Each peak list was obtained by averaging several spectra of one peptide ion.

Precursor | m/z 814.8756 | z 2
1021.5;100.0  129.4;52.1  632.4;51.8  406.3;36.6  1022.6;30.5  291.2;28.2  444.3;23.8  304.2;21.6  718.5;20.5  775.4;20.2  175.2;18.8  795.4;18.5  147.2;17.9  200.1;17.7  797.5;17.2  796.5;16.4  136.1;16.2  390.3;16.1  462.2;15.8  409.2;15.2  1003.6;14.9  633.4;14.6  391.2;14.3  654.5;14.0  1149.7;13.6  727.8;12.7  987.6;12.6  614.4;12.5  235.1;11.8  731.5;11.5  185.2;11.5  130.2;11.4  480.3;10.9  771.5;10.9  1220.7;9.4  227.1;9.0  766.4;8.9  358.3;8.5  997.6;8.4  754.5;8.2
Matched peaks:
immonium Y: 136.1
y1: 147.2
b2: 175.2
y3: 291.2
b3-H2O: 304.2
y4: 406.3
b4: 409.2
b5-H2O: 462.2
b5: 480.3
y6-H2O: 614.4
y6: 632.4
y6 M+1: 633.4
y12^2: 654.5
y14^2: 771.5
y7: 795.4
b9: 997.6
y9-H2O: 1003.6
y9: 1021.5
y9 M+1: 1022.6
y10: 1149.7
y11: 1220.7
Assignment: SSFSAKPEYPEN[+0.9840]GSK
ID confidence: firm, 99%
PTMs: deamidation on N12
Chemical formula: C71H105N17O27
Intensity explained: 61%
Bonds covered: 11 of 14
Order not shown by the fragments: P7-E8, P10-E11, G13-S14

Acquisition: The sample was taken from Zea mays. Fragmentation | HCD. Low-resolution MS/MS; allow 0.5 m/z on fragment masses.